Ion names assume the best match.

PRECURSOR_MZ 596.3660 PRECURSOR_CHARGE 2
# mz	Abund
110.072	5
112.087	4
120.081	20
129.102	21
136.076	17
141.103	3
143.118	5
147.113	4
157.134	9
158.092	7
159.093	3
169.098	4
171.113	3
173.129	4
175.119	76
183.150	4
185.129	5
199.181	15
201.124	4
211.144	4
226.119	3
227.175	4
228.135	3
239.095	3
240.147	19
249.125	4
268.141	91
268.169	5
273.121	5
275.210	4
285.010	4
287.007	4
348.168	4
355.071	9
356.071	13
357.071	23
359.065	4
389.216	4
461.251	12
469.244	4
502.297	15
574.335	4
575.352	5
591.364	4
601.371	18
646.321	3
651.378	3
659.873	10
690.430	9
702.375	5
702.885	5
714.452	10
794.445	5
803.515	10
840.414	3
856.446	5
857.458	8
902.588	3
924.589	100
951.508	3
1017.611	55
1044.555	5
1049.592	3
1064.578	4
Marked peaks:
mz,ion
112.087,R-NH3 immonium
158.092,y1-NH3
175.119,y1
183.150,internal-PL-CO
199.181,internal-LL-CO
211.144,internal-PL
227.175,internal-LL
240.147,a2
268.141,b2
273.121,y2-NH3
348.168,b3-NH3
389.216,y3
461.251,b4-NH3
502.297,y4
574.335,b5-NH3
591.364,b5
601.371,y5
690.430,b6
714.452,y6
803.515,b7
902.588,b8
924.589,y8
1017.611,b9
Top hit: (-17.03)-QRPLLVLVDR (prob. 0.99)
Modifications: cyclisation to pyroglutamate on the N-terminus
Molecular formula: C54H94N16O14
Theoretical neutral mass: 1190.7135 Da
Matched intensity: 65%
Backbone bonds with an ion: 7 of 9
From protein: Sec1 family domain-containing protein 1 (SCFD1, Q8WVM8)
Residues: 254-263
Species: Homo sapiens
Neutral mass: 1190.717 Da
Residues the ladder does not order: Q1-R2, P3-L4

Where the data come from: Sample: Homo sapiens. The peptide ions were fragmented by HCD.